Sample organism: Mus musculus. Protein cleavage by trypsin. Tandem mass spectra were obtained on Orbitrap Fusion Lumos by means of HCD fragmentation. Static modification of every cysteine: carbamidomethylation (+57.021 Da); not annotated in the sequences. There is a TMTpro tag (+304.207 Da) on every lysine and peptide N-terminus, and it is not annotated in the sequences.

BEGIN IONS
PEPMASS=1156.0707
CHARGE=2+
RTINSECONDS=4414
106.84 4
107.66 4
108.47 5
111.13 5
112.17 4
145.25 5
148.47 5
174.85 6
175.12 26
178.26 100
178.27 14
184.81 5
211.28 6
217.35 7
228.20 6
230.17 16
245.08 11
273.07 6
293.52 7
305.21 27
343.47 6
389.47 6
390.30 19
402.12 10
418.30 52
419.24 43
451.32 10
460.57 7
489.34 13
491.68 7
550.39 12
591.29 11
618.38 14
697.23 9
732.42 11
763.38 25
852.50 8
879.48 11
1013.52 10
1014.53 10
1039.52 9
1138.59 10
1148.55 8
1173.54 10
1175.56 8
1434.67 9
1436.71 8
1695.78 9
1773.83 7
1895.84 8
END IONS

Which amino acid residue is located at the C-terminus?
Arginine, R.

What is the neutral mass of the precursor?
2310.127 Da, the result of (m/z minus 1.00728) times 2.

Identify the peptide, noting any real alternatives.
LAENFCVCHLATGDMLR
ID confidence: high, 99%
Other contenders: none close

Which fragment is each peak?
175.12,y1
305.21,whole tag
390.30,a1
418.30,b1
419.24,y3
489.34,b2
591.29,y5
618.38,b3
732.42,b4
763.38,y7
879.48,b5
1013.52,y9
1014.53,y9 13C
1039.52,b6
1138.59,b7
1173.54,y10

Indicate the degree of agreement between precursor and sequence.
+1.1 ppm, based on a calculated m/z of 1156.0695.

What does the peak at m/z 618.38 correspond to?
At m/z 618.38 the ion is b3, which denotes the first 3 residues (LAE), charge 1+.